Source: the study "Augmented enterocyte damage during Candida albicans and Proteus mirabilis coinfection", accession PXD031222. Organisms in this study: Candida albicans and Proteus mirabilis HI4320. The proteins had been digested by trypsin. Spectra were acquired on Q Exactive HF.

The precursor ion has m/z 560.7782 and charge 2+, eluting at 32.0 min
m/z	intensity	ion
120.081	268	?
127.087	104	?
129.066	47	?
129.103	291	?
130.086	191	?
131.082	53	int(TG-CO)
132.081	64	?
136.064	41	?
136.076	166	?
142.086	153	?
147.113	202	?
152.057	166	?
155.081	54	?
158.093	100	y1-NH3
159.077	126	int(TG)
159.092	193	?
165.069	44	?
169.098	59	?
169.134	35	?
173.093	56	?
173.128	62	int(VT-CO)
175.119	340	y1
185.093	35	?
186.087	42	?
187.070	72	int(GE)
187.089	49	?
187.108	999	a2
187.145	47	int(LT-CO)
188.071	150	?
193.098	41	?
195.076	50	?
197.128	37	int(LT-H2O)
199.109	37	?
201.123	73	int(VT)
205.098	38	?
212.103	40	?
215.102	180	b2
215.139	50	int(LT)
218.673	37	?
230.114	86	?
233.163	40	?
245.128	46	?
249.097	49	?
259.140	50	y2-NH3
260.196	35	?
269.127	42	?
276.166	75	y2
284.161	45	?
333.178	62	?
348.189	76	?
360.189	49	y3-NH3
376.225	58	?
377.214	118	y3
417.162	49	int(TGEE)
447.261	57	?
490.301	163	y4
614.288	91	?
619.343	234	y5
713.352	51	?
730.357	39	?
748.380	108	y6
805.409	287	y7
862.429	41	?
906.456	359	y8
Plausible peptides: {"DVTGEELTTR": "99%"}
Molecular formula: C45H77N13O20
Precursor error: +0.9 ppm
Cleavages seen: 8 of 9
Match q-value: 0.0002
Species: Proteus mirabilis
Cleavage: one end was not made by the enzyme